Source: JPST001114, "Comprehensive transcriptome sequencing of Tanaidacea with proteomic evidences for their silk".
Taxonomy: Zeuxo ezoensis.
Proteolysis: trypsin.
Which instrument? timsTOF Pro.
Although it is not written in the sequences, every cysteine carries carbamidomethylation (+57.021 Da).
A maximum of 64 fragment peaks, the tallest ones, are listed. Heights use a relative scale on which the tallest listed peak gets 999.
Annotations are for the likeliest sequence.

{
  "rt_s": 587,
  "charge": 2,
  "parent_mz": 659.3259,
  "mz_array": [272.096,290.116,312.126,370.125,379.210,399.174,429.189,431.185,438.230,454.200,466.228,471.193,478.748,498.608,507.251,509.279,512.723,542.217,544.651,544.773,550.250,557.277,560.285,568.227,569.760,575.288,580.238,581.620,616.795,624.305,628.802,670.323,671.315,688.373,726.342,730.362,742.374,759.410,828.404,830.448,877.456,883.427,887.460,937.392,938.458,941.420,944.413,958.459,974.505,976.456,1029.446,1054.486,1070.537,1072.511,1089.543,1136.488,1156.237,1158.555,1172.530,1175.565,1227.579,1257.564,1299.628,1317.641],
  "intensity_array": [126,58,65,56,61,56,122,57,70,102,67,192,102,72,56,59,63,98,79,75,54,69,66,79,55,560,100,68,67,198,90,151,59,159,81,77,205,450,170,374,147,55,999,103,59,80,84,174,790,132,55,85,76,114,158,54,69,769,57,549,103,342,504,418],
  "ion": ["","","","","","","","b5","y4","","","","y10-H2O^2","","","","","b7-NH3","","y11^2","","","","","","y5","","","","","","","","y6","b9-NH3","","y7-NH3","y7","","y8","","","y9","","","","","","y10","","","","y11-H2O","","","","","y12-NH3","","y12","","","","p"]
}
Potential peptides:
#1 AASNSGAALHGYAK: confident
Modifications: none; Elemental formula: C56H88N18O19; Mass error: -7.6 ppm; Explained intensity: 54%; Backbone bonds with an ion: 9 of 13; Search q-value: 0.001; Observed mass: 1316.637 Da; Cleavage: one end was not made by the enzyme